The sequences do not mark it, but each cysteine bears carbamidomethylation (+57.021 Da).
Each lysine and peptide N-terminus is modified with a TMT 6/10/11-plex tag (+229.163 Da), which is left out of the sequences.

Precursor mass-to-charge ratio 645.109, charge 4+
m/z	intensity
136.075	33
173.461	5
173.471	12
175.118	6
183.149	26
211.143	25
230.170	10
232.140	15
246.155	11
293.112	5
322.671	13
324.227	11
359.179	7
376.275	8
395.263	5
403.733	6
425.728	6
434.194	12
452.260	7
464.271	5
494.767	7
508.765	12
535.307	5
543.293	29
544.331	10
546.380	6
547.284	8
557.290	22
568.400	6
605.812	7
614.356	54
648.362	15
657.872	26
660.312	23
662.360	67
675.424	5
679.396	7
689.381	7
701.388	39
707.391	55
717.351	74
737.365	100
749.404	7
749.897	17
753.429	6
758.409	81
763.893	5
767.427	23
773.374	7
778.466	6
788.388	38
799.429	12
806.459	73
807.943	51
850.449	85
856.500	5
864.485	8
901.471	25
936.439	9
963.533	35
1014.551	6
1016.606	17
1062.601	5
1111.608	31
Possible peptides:
1) SFASDLLVNSSPLKPEVCR (confident)
PTMs: only the fixed ones | Calculated monoisotopic mass: 2576.4038 Da | Share of listed intensity explained: 46% | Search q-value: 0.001 | Protein: 3-isopropylmalate dehydrogenase (CTHT_0023800, G0S522) | Location: 898-916
Peak identities:
175.118 → y1
660.312 → y5
614.356 → y8++
657.872 → y9++
701.388 → y10++
758.409 → y11++
807.943 → y12++
864.485 → y13++
464.271 → b2
535.307 → b3
737.365 → b5
850.449 → b6
963.533 → b7
1062.601 → b8
749.404 → y11-H2O++
749.897 → y11-NH3++
799.429 → y12-NH3++
183.149 → internal-PL-CO
211.143 → internal-PL
568.400 → internal-PLK
230.170 → intact tag

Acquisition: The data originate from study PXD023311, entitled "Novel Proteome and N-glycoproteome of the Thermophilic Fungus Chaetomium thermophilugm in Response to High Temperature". Material from Thermochaetoides thermophila was analysed. Digestion of the proteins employed trypsin. How were the spectra acquired? On Q Exactive Plus, using HCD.